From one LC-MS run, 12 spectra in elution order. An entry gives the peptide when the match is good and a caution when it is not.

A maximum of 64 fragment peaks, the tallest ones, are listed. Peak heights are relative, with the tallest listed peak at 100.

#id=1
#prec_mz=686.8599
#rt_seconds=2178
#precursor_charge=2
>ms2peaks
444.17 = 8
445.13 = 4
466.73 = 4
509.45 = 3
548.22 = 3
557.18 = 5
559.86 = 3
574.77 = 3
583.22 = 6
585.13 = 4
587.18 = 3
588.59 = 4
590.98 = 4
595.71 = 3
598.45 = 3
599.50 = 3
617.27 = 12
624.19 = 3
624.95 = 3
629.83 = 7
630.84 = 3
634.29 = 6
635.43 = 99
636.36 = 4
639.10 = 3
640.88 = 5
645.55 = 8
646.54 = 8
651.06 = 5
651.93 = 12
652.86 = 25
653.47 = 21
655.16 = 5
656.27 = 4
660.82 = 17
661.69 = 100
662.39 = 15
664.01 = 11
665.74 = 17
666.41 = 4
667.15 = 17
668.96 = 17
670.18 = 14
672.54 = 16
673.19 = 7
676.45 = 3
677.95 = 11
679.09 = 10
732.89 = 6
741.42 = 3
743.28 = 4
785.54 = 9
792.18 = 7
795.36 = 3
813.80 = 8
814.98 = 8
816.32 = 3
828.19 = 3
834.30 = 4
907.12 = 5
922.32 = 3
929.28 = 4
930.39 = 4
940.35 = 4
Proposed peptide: AED[Carbamidomethyl]KEWIPVTK (prob. 10%); else AEDK[Carbamidomethyl]EWIPVTK (prob. 10%); else [Carbamidomethyl]-AEDKEWIPVTK (prob. 5%); else AEDKE[Carbamidomethyl]WIPVTK (prob. 5%)
What each peak is for the leading candidate: 444.17 -> y(4)+ | 816.32 -> b(6)+ | 677.95 -> parent-H2O++

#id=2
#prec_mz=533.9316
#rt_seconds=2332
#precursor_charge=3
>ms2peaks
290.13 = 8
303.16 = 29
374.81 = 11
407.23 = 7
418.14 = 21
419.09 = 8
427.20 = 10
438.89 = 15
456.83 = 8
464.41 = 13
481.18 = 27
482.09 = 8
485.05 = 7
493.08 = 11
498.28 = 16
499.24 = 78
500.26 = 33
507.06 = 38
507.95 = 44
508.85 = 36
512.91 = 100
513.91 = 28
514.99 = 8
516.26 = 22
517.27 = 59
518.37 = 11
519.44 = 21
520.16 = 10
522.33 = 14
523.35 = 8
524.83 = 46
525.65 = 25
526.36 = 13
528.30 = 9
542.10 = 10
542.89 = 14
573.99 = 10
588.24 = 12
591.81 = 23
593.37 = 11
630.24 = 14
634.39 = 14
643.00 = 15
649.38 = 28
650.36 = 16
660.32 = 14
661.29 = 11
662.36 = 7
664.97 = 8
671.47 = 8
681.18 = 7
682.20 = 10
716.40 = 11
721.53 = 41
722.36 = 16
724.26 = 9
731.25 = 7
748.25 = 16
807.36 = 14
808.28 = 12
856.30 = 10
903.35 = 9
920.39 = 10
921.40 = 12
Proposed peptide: no peptide assigned

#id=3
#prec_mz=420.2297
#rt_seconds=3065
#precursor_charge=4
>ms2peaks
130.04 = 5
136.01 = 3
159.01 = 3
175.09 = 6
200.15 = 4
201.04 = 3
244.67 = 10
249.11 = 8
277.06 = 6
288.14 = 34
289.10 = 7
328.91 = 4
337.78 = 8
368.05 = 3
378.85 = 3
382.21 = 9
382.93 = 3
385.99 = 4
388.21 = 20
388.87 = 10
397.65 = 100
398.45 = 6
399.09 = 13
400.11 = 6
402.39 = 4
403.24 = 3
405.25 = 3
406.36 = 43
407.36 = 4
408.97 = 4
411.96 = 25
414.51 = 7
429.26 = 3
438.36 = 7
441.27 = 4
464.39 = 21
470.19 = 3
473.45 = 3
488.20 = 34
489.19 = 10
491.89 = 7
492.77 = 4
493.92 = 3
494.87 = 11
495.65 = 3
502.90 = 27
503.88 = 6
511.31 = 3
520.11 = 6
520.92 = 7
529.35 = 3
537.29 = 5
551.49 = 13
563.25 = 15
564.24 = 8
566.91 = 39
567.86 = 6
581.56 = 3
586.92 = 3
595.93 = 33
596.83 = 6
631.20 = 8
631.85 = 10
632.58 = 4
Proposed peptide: [Carbamidomethyl]-LKDKEVSFWAELR (prob. 70%)
What each peak is: 175.09 -> y(1)+ | 288.14 -> y(2)+ | 488.20 -> y(4)+ | 244.67 -> y(4)++ | 502.90 -> b(8)++ | 595.93 -> b(9)++ | 397.65 -> b(9)+++ | 464.39 -> b(11)+++ | 399.09 -> y(3)-H2O+ | 159.01 -> imm. W | 489.19 -> y(4)+ isotope

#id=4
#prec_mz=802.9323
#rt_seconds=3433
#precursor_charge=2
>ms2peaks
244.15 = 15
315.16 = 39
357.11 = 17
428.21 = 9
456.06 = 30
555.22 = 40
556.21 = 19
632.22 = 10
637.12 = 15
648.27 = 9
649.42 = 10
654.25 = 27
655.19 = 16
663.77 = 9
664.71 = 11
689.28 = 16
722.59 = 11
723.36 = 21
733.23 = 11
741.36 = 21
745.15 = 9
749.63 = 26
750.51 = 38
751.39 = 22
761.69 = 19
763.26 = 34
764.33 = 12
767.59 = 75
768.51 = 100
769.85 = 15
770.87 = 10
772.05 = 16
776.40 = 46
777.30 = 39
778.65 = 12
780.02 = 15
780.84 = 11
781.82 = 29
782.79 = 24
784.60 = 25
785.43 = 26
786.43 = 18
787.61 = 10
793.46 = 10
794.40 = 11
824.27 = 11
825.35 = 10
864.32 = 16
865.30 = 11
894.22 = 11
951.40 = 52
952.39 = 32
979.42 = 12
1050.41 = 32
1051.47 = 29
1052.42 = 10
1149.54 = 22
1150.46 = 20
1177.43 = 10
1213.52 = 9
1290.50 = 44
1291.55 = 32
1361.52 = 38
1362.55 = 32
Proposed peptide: [Carbamidomethyl]-LDAVVVSTDYGLAPK (prob. 70%)
What each peak is: 244.15 -> y(2)+ | 315.16 -> y(3)+ | 428.21 -> y(4)+ | 648.27 -> y(6)+ | 763.26 -> y(7)+ | 864.32 -> y(8)+ | 951.40 -> y(9)+ | 1050.41 -> y(10)+ | 1149.54 -> y(11)+ | 357.11 -> b(3)+ | 456.06 -> b(4)+ | 555.22 -> b(5)+ | 654.25 -> b(6)+ | 741.36 -> b(7)+ | 1177.43 -> b(11)+ | 1290.50 -> b(12)+ | 1361.52 -> b(13)+ | 723.36 -> b(7)-H2O+ | 824.27 -> b(8)-H2O+ | 556.21 -> b(5)+ isotope | 764.33 -> y(7)+ isotope | 865.30 -> y(8)+ isotope | 952.39 -> y(9)+ isotope | 1291.55 -> b(12)+ isotope | 1362.55 -> b(13)+ isotope

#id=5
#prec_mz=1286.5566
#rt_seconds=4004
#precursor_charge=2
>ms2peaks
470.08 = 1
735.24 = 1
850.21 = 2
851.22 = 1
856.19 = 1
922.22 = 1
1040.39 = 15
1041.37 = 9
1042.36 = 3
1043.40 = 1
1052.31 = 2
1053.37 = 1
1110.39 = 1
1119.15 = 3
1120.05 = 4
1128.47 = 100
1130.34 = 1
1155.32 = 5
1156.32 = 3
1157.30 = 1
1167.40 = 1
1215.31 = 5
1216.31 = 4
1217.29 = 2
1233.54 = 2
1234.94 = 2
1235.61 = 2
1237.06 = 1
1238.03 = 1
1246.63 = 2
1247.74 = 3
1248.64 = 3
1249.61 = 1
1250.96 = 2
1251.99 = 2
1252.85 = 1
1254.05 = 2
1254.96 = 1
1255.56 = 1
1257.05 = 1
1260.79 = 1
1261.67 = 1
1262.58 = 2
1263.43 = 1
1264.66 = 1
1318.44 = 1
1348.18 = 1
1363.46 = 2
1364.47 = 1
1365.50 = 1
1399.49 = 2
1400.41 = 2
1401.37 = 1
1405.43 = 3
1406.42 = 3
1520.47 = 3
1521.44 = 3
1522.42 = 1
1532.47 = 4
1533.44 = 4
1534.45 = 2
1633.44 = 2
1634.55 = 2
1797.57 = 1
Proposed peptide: [Carbamidomethyl]-FLPC[Carbamidomethyl]NSYIDSYDPSTGEVYC[Carbamidomethyl]K (prob. 30%)
What each peak is: 470.08 -> y(3)+ | 1040.39 -> y(9)+ | 1155.32 -> y(10)+ | 1405.43 -> y(12)+ | 1520.47 -> y(13)+ | 1052.31 -> b(8)+ | 1532.47 -> b(12)+ | 1400.41 -> b(11)-NH3+ | 1041.37 -> y(9)+ isotope | 1053.37 -> b(8)+ isotope | 1156.32 -> y(10)+ isotope | 1401.37 -> b(11)-NH3+ isotope | 1406.42 -> y(12)+ isotope | 1521.44 -> y(13)+ isotope | 1533.44 -> b(12)+ isotope

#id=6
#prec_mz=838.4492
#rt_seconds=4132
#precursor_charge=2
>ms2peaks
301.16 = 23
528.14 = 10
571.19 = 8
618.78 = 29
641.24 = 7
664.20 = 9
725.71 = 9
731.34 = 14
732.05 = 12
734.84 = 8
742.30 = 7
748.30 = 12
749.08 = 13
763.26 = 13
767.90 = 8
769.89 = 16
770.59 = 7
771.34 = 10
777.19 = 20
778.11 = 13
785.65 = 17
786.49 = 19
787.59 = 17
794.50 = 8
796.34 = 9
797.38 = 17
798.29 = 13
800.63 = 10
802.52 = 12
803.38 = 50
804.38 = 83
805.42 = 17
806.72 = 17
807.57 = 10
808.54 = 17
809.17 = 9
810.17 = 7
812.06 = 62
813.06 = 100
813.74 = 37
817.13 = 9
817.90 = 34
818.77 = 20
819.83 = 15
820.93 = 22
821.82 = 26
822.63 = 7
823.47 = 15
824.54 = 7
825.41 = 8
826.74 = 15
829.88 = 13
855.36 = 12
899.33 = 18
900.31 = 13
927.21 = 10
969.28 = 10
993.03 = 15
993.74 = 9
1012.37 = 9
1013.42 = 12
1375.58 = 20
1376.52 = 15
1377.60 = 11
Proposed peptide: no reliable match

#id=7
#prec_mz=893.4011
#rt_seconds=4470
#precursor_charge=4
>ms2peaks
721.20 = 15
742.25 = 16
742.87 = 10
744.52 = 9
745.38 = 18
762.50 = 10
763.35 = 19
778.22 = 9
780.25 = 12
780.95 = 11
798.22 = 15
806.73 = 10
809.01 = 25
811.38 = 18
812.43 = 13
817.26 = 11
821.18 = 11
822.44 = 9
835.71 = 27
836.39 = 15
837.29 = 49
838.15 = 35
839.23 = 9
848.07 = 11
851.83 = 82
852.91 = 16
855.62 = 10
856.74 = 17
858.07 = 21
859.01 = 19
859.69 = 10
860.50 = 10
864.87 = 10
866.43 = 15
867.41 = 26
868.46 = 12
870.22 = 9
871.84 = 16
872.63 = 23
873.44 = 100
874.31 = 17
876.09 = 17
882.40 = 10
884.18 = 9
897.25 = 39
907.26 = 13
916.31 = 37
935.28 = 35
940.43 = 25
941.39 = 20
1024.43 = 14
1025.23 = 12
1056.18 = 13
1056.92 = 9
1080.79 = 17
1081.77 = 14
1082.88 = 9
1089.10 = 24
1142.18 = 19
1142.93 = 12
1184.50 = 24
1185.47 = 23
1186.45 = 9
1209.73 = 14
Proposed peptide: [Carbamidomethyl]-AHC[Carbamidomethyl]LSEVEHDTM[Oxidation]PADLPAIAADFVEDQEVC[Carbamidomethyl]K (prob. 30%); else AH[Carbamidomethyl]C[Carbamidomethyl]LSEVEHDTM[Oxidation]PADLPAIAADFVEDQEVC[Carbamidomethyl]K (prob. 15%); else AHC[Carbamidomethyl]LSEVEH[Carbamidomethyl]DTM[Oxidation]PADLPAIAADFVEDQEVC[Carbamidomethyl]K (prob. 10%)
What each peak is for the leading candidate: 778.22 -> y(6)+ | 907.26 -> y(7)+ | 940.43 -> b(16)++ | 1024.43 -> b(18)++ | 1209.73 -> b(22)++

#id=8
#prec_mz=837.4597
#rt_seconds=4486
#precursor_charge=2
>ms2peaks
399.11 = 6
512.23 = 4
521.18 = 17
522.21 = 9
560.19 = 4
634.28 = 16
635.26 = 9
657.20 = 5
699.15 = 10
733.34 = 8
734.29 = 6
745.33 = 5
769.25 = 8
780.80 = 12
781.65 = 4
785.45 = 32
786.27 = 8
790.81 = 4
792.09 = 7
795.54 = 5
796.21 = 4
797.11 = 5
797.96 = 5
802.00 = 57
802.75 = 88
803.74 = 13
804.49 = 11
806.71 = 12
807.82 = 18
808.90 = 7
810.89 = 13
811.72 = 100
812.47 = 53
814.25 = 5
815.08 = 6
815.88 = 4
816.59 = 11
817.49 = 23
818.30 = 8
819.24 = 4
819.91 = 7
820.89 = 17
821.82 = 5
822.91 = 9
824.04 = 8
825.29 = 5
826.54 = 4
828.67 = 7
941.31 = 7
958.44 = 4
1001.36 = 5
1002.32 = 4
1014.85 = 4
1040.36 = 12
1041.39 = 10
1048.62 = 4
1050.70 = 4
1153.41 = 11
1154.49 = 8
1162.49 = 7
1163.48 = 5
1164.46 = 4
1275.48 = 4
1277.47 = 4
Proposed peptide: [Carbamidomethyl]-LDILSNDLVINM[Oxidation]LK (prob. 35%)
What each peak is: 521.18 -> y(4)+ | 634.28 -> y(5)+ | 733.34 -> y(6)+ | 1162.49 -> y(10)+ | 399.11 -> b(3)+ | 512.23 -> b(4)+ | 941.31 -> b(8)+ | 1040.36 -> b(9)+ | 635.26 -> y(5)+ isotope | 1041.39 -> b(9)+ isotope | 1163.48 -> y(10)+ isotope

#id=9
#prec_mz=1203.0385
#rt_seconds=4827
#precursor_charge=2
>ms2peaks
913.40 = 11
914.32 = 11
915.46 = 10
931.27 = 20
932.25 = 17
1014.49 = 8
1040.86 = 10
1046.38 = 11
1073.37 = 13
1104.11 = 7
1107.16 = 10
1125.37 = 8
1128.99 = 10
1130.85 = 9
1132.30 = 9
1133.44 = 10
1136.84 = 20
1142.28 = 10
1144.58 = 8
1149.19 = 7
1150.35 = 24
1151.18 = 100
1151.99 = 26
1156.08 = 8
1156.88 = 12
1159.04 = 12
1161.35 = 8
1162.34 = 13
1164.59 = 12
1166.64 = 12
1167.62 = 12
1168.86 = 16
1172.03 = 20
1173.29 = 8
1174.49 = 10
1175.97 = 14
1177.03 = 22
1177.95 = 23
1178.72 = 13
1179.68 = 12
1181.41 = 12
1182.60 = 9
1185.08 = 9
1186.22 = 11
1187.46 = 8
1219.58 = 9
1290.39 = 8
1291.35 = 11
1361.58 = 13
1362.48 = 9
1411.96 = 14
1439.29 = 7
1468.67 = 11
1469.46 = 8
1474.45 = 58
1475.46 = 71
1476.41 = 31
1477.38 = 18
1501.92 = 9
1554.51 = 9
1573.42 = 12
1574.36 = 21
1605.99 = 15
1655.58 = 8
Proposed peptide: FLQN[Deamidated]SLGAVPSPFDC[Carbamidomethyl]YLC[Carbamidomethyl]C[Carbamidomethyl]R (prob. 40%); else FLQ[Deamidated]NSLGAVPSPFDC[Carbamidomethyl]YLC[Carbamidomethyl]C[Carbamidomethyl]R (prob. 10%)
What each peak is for the leading candidate: 1046.38 -> y(7)+ | 1290.39 -> y(9)+ | 1474.45 -> y(11)+ | 1573.42 -> y(12)+ | 931.27 -> b(9)+ or y(6)+

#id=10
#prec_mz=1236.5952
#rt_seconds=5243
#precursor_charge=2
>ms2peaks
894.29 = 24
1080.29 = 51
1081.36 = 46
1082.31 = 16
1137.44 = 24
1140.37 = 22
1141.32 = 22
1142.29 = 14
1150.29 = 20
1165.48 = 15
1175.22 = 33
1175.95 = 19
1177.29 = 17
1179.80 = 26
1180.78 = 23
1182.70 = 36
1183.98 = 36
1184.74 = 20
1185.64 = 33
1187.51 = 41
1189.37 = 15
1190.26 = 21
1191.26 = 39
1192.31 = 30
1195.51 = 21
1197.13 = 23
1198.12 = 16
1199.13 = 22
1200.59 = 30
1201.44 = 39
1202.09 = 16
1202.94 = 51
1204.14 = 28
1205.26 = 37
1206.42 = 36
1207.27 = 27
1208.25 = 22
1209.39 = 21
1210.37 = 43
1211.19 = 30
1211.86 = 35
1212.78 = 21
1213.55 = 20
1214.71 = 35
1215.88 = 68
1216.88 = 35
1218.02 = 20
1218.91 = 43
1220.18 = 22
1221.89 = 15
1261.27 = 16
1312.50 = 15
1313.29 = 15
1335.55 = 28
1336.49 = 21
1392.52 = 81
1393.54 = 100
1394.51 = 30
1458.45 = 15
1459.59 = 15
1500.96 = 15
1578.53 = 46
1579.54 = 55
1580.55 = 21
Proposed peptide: no peptide assigned

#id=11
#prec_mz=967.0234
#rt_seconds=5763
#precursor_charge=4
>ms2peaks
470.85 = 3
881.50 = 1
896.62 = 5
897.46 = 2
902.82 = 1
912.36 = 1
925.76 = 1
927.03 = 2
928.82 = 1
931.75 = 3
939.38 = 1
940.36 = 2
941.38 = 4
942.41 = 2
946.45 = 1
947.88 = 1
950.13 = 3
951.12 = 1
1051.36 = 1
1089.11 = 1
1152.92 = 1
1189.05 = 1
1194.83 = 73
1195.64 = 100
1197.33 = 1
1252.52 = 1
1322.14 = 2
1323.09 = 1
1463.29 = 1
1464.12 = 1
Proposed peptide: no reliable match

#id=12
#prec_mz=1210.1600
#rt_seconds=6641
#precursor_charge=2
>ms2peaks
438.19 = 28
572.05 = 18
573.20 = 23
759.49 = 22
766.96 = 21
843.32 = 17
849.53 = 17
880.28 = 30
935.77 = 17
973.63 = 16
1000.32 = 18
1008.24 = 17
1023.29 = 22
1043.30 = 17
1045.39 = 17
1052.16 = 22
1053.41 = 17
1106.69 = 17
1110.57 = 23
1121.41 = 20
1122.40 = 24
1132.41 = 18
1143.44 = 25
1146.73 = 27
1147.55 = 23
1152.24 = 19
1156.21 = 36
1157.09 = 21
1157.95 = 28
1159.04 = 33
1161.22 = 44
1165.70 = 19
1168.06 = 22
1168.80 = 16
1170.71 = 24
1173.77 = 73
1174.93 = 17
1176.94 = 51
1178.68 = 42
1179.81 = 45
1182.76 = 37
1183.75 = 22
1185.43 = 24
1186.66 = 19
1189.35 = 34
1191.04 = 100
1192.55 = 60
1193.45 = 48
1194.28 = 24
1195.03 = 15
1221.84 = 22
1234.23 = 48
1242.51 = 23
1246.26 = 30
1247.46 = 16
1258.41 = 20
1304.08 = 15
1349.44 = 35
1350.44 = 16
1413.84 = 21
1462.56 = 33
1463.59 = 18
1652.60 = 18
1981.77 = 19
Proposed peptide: [Carbamidomethyl]-FLGPDGSLLLDLLQLAEEPPPK (prob. 40%)
What each peak is: 438.19 -> y(4)+ | 766.96 -> y(7)+ | 880.28 -> y(8)+ | 1008.24 -> y(9)+ | 1121.41 -> y(10)+ | 1234.23 -> y(11)+ | 1349.44 -> y(12)+ | 1462.56 -> y(13)+ | 1185.43 -> b(11)+ | 1652.60 -> b(15)+ | 1981.77 -> b(18)+ | 1350.44 -> y(12)+ isotope | 1463.59 -> y(13)+ isotope

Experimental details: Experimental condition: material: liver. Digested with trypsin. The data were collected using CID fragmentation. The fragment scans are low resolution (about ±0.5 m/z).